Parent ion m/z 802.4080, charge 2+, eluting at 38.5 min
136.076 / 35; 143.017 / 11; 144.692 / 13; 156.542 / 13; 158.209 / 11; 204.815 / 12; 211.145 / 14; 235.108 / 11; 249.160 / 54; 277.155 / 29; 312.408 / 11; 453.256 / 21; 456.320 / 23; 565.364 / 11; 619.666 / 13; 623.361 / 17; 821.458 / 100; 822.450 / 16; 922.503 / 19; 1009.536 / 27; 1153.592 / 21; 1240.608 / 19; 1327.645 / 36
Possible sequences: {"LYSSGSSTPTGLAGGSR[Label:13C(6)]": "99%"}
Theoretical neutral mass: 1602.7945 Da; Precursor error: +4.3 ppm; Explained intensity: 70%; From protein: Signal-induced proliferation-associated 1-like protein 3 (SIPA1L3, O60292)
What each peak is:
m/z 136.076: imm Y
m/z 249.160: a(2)
m/z 277.155: b(2)
m/z 453.256: y(5)
m/z 623.361: y(7)
m/z 821.458: y(9)
m/z 922.503: y(10)
m/z 1009.536: y(11)
m/z 1153.592: y(13)
m/z 1240.608: y(14)
m/z 1327.645: y(15)

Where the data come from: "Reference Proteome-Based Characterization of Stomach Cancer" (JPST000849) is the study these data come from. Sample organism: Homo sapiens. Sample details: strain: SNU-16; material: cells; health: stomach cancer; fraction: fraction 6. The protein sample was treated with trypsin for digestion. Data were collected with HCD fragmentation on Q Exactive.